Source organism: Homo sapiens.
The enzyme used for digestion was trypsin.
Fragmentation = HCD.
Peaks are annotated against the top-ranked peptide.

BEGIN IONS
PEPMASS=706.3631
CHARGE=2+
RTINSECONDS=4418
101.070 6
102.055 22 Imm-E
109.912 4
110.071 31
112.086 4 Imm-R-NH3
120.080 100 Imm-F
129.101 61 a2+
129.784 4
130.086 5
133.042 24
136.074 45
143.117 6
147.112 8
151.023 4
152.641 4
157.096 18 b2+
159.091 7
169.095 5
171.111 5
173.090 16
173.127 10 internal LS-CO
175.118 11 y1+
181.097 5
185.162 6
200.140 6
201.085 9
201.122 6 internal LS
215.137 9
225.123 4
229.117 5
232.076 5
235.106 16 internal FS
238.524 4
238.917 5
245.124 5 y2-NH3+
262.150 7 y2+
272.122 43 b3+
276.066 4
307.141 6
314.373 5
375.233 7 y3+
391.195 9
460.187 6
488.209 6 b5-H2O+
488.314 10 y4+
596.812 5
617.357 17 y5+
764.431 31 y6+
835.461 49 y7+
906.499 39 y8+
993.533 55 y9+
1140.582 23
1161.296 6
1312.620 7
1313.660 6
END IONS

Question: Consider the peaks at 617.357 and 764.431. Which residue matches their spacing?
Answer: Gap: 147.074 | Match: phenylalanine (F) | Residue mass: 147.068

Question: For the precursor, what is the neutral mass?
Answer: The expression (m/z − 1.00728) × 2 evaluates to 1410.712 Da.

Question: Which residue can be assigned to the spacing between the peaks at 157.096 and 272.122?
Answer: gap=115.026; residue=aspartate (D); residue mass=115.027

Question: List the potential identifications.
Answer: VGDFSAAFEILSR (prob. 99%)

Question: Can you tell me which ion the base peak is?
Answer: The peak at m/z 120.080 is assigned to Imm-F, which represents the immonium ion of phenylalanine.

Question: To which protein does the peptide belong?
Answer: Hemicentin-2 (HMCN2, Q8NDA2), residues 2745 to 2757.